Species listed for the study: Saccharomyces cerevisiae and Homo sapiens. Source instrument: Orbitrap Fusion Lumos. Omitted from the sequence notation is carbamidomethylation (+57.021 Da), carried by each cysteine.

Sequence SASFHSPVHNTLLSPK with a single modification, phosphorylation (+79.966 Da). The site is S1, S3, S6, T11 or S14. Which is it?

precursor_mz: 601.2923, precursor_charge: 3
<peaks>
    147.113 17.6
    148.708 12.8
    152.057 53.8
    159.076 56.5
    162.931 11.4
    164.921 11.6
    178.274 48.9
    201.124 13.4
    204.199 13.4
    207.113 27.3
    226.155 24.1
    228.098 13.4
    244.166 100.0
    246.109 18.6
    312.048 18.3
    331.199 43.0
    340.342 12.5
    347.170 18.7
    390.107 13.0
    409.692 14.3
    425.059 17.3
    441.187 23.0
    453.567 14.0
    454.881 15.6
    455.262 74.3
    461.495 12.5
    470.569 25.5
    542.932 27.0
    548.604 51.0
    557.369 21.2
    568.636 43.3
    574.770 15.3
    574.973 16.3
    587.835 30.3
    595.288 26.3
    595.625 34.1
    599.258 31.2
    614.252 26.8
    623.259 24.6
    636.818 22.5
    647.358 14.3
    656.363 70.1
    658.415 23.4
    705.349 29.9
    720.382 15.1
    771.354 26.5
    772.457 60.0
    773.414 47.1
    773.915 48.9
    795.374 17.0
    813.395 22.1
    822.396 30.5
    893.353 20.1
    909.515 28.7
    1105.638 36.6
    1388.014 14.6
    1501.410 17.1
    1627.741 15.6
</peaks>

site: S6 | peptide: SASFHS(+79.97)PVHNTLLSPK. The signal assigned to b3 at 246.109, y11²⁺ at 636.818 and y12²⁺ at 705.349 is compatible with S6 and not with S3. Fits S6, not S1: b2 at 159.076, y12²⁺ at 705.349 and y14²⁺ at 822.396. When tested against y8²⁺ at 455.262, y7 at 772.457 and y10 at 1105.638, the placement at S6 holds and the placement at T11 does not.

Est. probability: 0.99
Ions assigned: y2 = 244.17 | y8²⁺ = 455.26 | y12-H3PO4²⁺ = 656.36 | y7 = 772.46 | b2 = 159.08 | y14³⁺ = 548.60 | y14-H3PO4²⁺ 13C = 773.92 | y14-H3PO4²⁺ = 773.41 | p-H3PO4³⁺ = 568.64 | y3 = 331.20 | y10 = 1105.64 | p-NH3³⁺ = 595.63 | b6-H3PO4 = 599.26 | y14²⁺ = 822.40 | y11-H3PO4²⁺ = 587.84 | y12²⁺ = 705.35 | y8 = 909.52 | b11-H2O²⁺ = 614.25 | p-H2O³⁺ = 595.29 | b11²⁺ = 623.26 | y2-H2O = 226.16 | y6 = 658.42 | y11²⁺ = 636.82 | y14-H2O²⁺ = 813.40 | y5 = 557.37 | b8 = 893.35 | b3 = 246.11 | y1 = 147.11 | b8-H3PO4 = 795.37 | b3-H2O = 228.10 | int LS = 201.12